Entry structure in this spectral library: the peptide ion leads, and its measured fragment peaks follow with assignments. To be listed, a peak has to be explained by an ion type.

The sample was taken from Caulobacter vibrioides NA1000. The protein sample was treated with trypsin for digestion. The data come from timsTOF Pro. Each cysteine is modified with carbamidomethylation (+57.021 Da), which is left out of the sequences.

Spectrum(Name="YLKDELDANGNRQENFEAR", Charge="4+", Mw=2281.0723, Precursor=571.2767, msms=[(375.202, 22, "y3+"), (522.263, 35, "y4+"), (582.276, 26, "y9++"), (610.791, 81, "y10++"), (636.303, 29, "y5+"), (649.317, 48, "b5+"), (667.812, 46, "y11++"), (668.313, 53, "y11++ 13C"), (694.815, 34, "y12-NH3++"), (752.338, 30, "y13-NH3++"), (761.363, 22, "p+++"), (765.346, 27, "y6+"), (893.415, 27, "y7+"), (1388.622, 66, "y12-NH3+"), (1405.648, 100, "y12+"), (1520.678, 28, "y13+")])
Conf.: confident

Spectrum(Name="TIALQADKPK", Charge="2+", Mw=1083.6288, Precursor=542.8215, msms=[(215.136, 7, "b2+"), (244.166, 10, "y2+"), (286.179, 11, "b3+"), (313.185, 13, "int ALQ"), (372.260, 10, "y3+"), (435.759, 5, "y8++"), (487.297, 7, "y4+"), (534.314, 6, "p-NH3++"), (558.323, 17, "y5+"), (668.377, 11, "y6-H2O+"), (669.353, 13, "y6-NH3+"), (686.390, 61, "y6+"), (799.469, 39, "y7+"), (852.482, 8, "y8-H2O+"), (870.505, 100, "y8+")])
Conf.: confident

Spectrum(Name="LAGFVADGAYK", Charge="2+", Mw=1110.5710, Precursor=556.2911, msms=[(242.148, 17, "b3+"), (310.175, 13, "y2+"), (438.236, 23, "y4+"), (553.264, 32, "y5+"), (624.297, 75, "y6+"), (723.355, 52, "y7+"), (870.442, 21, "y8+"), (927.459, 100, "y9+")])
Conf.: confident